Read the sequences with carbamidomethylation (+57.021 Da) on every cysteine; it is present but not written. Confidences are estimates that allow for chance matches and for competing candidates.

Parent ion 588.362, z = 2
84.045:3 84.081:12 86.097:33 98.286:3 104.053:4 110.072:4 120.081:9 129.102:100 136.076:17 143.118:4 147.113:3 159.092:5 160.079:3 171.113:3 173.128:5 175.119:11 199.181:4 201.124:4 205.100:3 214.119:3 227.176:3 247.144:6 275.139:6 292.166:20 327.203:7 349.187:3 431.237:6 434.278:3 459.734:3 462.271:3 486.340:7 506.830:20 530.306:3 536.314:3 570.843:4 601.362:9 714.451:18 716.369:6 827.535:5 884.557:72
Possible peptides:
1. YKGILDVLVR (0.50)
2. YKGIIDVLVR (0.50)
Precursor neutral mass: 1174.709 Da
Fragment assignments, assuming the first:
mz,ion
84.081,imm K-NH3
86.097,imm L/I
136.076,imm Y
143.118,internal GI-CO
171.113,internal GI
175.119,y1
199.181,internal IL-CO
227.176,internal IL
275.139,b2-NH3
292.166,b2
349.187,b3
434.278,a4
462.271,b4
486.340,y4
506.830,y9 2+
601.362,y5
714.451,y6
827.535,y7
884.557,y8

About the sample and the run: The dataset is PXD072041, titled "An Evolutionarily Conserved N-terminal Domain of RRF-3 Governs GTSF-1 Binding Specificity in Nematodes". The study covers Caenorhabditis briggsae and Pristionchus pacificus. Experimental condition: material: whole animals (gravid adults); genotype: wild type; treatment: IgG control (rabbit IgG); time: adult; extract: immunoprecipitation. The digestion used trypsin. The peptide ions were fragmented by HCD; the mass spectrometer was Q Exactive Plus.